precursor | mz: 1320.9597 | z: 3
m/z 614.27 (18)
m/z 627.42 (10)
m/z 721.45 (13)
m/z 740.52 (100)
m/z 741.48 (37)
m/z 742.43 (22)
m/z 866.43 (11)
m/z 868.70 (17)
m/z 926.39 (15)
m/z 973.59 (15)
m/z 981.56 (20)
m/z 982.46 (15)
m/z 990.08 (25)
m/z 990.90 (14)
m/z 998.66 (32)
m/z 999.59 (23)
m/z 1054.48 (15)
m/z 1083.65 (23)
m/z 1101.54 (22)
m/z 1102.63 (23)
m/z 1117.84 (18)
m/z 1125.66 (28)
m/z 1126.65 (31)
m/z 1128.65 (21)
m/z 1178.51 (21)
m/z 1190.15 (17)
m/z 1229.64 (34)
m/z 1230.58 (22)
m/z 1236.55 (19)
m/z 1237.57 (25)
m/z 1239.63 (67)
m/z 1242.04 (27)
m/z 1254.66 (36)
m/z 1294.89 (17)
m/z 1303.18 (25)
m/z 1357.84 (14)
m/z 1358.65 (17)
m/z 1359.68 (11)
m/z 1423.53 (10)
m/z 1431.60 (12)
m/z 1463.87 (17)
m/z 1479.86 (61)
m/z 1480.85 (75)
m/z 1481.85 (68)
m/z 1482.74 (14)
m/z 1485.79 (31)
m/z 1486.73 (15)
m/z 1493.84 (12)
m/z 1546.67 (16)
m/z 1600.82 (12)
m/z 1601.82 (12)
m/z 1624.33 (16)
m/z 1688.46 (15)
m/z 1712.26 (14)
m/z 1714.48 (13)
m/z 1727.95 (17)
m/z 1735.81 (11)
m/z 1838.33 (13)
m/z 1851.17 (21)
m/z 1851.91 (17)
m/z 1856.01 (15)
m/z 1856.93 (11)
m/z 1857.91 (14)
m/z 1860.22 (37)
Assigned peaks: 614.27 = y5, 742.43 = y6, 998.66 = y8, 1126.65 = y9, 1254.66 = y10, 1479.86 = y12, 740.52 = y12^2+, 1735.81 = y14, 868.70 = y14^2+, 1117.84 = y18^2+, 973.59 = b8, 1101.54 = b9, 1229.64 = b10, 1485.79 = b12, 1727.95 = b14, 1856.01 = b15, 981.56 = y8-NH3, 1083.65 = b9-H2O, 1357.84 = b11 or y22-H2O^2+, 982.46 = y8-NH3 isotope, 999.59 = y8 isotope, 1230.58 = b10 isotope, 1486.73 = b12 isotope, 1856.93 = b15 isotope
Sequence: FQALQQQQ[+0.9840]QQQQNQQQQNQQPQQQQQQQQNPK
Probability: 15%
Other possibilities: FQALQQ[+0.9840]QQQQQQNQQQQNQQPQQQQQQQQNPK, 15%; FQALQ[+0.9840]QQQQQQQNQQQQNQQPQQQQQQQQNPK, 15%; FQALQQQ[+0.9840]QQQQQNQQQQNQQPQQQQQQQQNPK, 15%
Too few site-determining ions to place the modification firmly.
Precursor neutral mass: 3959.857 Da

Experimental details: The sample is from Saccharomyces cerevisiae. Recorded for this sample: material: Snf2-GFP affinity purification; extract: GFP nanobody pull-down, in-gel trypsin digest. Digestion was done with trypsin. Instrument used: Orbitrap Fusion. Fragment tolerance: 0.5 m/z.